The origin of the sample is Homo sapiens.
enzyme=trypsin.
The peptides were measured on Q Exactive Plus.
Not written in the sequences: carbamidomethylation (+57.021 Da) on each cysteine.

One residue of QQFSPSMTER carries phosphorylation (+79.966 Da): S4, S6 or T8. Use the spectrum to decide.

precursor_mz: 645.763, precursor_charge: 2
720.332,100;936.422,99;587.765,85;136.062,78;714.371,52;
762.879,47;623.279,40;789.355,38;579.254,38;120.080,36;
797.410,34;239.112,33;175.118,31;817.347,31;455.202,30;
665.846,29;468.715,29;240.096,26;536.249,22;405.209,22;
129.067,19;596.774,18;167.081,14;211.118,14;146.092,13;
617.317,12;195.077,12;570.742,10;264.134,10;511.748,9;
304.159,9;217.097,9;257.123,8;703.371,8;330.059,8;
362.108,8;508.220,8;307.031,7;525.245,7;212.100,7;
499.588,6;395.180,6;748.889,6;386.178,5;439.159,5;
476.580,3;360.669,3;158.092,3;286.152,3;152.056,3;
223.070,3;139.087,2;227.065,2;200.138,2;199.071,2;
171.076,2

Checked against y6++ at 360.669, y5 at 623.279 and y6 at 720.332: S4 fits, no fit for S6. Placement on S4 fits y4 at 536.249, y5 at 623.279 and y6 at 720.332; placement on T8 does not. The site is S4, that is, QQFS(ph)PSMTER.

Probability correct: 0.99
Annotated peaks: y6 (720.332), y8-H3PO4 (936.422), y5 (623.279), y7-H3PO4 (789.355), imm(F) (120.080), b2-H2O (239.112), y1 (175.118), y8-H3PO4++ (468.715), b2-NH3 (240.096), y4 (536.249), y3 (405.209), p-H3PO4++ (596.774), y2 (304.159), b2 (257.123), y7-H3PO4++ (395.180), b3-H2O (386.178), y6++ (360.669), y1-NH3 (158.092), y2-H2O (286.152)